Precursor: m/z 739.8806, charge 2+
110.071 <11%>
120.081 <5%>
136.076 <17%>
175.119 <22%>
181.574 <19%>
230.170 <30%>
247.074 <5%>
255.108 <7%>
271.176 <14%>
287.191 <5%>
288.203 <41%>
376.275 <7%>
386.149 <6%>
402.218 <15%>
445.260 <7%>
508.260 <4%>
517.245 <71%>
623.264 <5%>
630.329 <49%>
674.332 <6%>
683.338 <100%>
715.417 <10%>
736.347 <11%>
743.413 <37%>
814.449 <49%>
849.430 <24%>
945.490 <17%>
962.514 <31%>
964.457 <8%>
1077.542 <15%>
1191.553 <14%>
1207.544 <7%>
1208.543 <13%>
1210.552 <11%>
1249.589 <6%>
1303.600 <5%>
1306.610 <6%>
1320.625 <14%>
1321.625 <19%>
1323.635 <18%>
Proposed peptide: (tmt)-GDDLLAMMDRL
Assignment confidence: 0.99
Chemical formula: C59[13C]4H108N15[15N]O20S2 | Error: -0.4 ppm | Explained intensity: 58% | Source protein: Protein OSCP1 (Oscp1, Q8BHW2) | Location: 369-379 | Taxon: Mus musculus | Observed mass: 1477.747 Da | Order not shown by the fragments: M8-D9
Ion assignments:
intact tag	230.17
int MD	247.07
y2-17	271.18
b1	287.19
y2	288.20
b2	402.22
b3	517.25
b4	630.33
b10(2+)	674.33
a5	715.42
y6	736.35
b5	743.41
b6	814.45
y7	849.43
b7	945.49
y8	962.51
y9	1077.54
b9	1191.55

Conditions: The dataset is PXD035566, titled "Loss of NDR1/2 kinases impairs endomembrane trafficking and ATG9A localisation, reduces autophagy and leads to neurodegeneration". The sample was prepared from Mus musculus. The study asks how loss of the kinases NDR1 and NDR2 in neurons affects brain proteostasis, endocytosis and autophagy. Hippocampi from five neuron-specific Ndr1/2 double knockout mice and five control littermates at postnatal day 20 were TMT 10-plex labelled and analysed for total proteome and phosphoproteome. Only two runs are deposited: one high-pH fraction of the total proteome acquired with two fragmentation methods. Sample details: strain: C57BL/6J background; material: hippocampus; time: postnatal day 20; extract: total proteome (phospho-enrichment flow-through), high-pH reversed-phase fraction; tmt mix: 5 control and 5 Ndr1/2 double knockout hippocampi; fraction: high-pH fraction 4. Protease for the digest: trypsin. Acquisition details: instrument Orbitrap Eclipse, fragmentation HCD.